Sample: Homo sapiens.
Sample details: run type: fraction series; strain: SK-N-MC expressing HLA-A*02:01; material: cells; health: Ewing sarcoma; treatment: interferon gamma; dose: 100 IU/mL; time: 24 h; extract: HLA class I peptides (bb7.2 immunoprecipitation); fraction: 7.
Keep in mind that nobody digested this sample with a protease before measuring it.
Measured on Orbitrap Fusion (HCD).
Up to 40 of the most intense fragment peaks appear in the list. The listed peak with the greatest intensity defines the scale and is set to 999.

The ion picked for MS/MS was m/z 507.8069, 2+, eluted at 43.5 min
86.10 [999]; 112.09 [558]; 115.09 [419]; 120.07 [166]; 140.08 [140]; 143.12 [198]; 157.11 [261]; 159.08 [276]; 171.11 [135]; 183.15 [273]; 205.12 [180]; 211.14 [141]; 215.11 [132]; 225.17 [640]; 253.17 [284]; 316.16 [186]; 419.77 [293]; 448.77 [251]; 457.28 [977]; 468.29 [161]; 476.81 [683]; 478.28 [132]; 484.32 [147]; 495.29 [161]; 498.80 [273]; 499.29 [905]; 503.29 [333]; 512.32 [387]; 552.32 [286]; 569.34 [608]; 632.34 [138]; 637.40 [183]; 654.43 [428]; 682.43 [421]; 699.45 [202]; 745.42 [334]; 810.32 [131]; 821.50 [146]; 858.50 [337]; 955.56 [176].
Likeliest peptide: RLLEGLRGT
Estimated confidence: 99%
Formula: C43H79N15O13; Calculated monoisotopic mass: 1013.5982 Da; Error: +1.1 ppm; Backbone bonds with an ion: 8 of 8; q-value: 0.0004; Protein's organism: Homo sapiens; Order taken from the database: none
Fragment annotation: 86.10 (immonium L/I); 499.29 (precursor-NH3++); 569.34 (b5+); 112.09 (immonium R-NH3); 654.43 (a6+); 682.43 (b6+); 512.32 (b4+); 858.50 (y8+); 745.42 (y7+); 503.29 (y5+); 419.77 (b7++); 552.32 (b5-NH3+); 253.17 (b2-NH3+); 159.08 (y2-H2O+); 498.80 (precursor-H2O++); 143.12 (int(GL-CO)); 316.16 (y3-NH3+); 120.07 (y1+); 495.29 (b4-NH3+); 484.32 (a4+); 821.50 (b7-NH3+); 632.34 (y6+); 171.11 (int(GL))